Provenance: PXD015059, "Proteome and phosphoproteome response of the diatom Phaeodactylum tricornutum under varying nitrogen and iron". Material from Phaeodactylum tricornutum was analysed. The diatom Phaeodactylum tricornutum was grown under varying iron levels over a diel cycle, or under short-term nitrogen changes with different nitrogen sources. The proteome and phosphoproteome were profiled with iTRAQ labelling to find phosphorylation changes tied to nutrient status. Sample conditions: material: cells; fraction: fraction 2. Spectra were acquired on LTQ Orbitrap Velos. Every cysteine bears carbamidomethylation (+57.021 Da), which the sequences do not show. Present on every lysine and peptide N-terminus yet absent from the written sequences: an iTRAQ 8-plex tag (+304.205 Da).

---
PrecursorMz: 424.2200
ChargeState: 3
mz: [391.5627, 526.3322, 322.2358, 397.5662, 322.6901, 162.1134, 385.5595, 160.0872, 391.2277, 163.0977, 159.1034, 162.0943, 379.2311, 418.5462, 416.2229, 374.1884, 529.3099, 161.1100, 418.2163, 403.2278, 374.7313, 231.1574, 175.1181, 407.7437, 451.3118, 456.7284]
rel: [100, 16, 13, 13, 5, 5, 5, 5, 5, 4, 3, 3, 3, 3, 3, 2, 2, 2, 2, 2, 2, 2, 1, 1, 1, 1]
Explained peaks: 391.5627 = prec-H3PO4^3 | 322.6901 = b3-H3PO4^2 | 379.2311 = b4-H3PO4^2 | 418.5462 = prec-NH3^3 | 416.2229 = y4 | 529.3099 = y5 | 418.2163 = prec-H2O^3 | 231.1574 = b1^2 | 175.1181 = y1 | 407.7437 = b5-H3PO4^2 | 456.7284 = b5^2
Top hit: RNS(ph)LGPSR, confident
PTMs: phosphorylation on S3 | Formula: C42[13C]7H88N18[15N]O18P | Monoisotopic mass: 1269.6498 Da | Precursor error: -9.1 ppm